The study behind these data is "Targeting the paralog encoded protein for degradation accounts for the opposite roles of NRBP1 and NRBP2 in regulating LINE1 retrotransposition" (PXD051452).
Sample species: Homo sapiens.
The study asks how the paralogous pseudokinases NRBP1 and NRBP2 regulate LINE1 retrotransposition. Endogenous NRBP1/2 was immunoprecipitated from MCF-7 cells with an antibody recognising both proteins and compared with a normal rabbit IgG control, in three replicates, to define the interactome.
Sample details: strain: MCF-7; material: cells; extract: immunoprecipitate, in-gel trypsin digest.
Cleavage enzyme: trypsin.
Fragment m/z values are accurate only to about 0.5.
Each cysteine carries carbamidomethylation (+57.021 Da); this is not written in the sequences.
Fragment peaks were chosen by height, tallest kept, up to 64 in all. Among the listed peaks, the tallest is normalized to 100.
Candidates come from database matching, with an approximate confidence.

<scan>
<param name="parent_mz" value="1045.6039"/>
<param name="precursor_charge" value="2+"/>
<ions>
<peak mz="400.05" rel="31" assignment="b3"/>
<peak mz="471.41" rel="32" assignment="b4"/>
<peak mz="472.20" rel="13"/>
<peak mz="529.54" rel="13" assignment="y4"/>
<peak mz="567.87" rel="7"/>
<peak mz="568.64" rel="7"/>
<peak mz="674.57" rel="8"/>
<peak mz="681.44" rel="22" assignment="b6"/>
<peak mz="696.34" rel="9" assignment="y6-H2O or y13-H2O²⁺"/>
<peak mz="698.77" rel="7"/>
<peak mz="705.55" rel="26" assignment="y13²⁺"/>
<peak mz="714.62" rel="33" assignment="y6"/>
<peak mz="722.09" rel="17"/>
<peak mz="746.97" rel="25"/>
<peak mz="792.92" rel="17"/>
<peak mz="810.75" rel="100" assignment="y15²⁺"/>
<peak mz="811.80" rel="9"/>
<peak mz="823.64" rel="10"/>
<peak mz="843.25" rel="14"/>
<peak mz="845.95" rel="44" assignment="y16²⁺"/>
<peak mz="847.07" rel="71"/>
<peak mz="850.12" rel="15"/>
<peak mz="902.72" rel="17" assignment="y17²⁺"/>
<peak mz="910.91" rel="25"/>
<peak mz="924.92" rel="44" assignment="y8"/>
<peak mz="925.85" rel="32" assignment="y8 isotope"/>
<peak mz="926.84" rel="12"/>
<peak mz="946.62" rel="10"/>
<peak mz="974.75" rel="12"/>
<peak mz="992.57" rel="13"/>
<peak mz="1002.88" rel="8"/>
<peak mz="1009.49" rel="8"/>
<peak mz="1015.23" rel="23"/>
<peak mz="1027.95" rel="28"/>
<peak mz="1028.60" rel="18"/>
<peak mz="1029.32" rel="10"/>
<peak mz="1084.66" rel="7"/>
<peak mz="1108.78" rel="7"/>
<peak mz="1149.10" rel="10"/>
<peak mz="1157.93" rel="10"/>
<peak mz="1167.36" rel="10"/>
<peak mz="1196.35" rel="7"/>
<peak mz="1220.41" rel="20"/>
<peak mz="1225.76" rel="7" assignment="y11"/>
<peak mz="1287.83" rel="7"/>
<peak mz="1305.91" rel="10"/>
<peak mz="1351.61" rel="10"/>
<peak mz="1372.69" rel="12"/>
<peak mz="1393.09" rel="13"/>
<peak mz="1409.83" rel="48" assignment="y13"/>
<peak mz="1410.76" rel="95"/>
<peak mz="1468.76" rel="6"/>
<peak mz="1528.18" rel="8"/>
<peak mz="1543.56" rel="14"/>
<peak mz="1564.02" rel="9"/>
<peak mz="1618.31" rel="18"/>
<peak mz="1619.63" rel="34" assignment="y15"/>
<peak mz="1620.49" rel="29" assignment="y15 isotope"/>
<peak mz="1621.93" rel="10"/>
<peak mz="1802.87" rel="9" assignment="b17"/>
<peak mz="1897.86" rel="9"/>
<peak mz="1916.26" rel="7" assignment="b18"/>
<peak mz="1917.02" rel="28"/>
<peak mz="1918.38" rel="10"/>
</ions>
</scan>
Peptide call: (+26)-LFLAPLPSSDVPLGQQLLR
Confidence: 0.85
Other candidates: none of these (0.15)
Mods: an acetaldehyde adduct on the N-terminus; Theoretical neutral mass: 2089.1936 Da; Precursor error: -0.2 ppm; Matched intensity: 43%; Backbone bonds with an ion: 10 of 18; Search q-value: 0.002; Residues whose order the peaks leave open: L1-F2, P5-L6, P7-S8, S9-V11, P12-L13, G14-Q15, Q16-L17